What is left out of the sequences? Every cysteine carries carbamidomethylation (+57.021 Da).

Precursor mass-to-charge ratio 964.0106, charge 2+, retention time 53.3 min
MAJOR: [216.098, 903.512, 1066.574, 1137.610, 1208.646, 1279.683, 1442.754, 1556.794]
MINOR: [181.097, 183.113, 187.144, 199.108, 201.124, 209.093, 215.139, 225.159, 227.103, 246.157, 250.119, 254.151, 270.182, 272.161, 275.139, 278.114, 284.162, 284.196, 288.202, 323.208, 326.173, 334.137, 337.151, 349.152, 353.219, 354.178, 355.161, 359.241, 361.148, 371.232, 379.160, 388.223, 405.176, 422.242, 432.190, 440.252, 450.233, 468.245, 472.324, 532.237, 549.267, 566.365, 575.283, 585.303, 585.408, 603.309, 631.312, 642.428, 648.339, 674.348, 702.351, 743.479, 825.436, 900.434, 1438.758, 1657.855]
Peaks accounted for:
246.157	y_2
359.241	y_3
472.324	y_4
585.408	y_5
642.428	y_6
743.479	y_7
903.512	y_8
1066.574	y_9
1137.610	y_10
1208.646	y_11
1279.683	y_12
1442.754	y_13
1556.794	y_14
1657.855	y_15
270.182	b_3
371.232	b_4
648.339	b_6
353.219	b_4-H2O
468.245	b_5-NH3
631.312	b_6-NH3
702.351	b_7-NH3
187.144	int. LT-CO
215.139	int. LT
216.098	int. TN
250.119	int. NY-CO
254.151	int. GLT-H2O
272.161	int. GLT
278.114	int. NY
284.196	int. GLL
349.152	int. NYA
379.160	int. TNY
432.190	int. CTGL
Putative peptide: VGLTNYAAAYCTGLLLAR [almost certain]
Modifications: only the fixed ones
Molecular formula: C86H139N23O25S
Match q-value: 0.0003
Order taken from the database: V1-L3, A17-R18

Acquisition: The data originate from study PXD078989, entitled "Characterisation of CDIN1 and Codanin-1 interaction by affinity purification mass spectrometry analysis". Organism: Homo sapiens. Recorded for this sample: strain: HUDEP-2. The digest was prepared with trypsin. The spectra come from Q Exactive, and fragmentation was by HCD.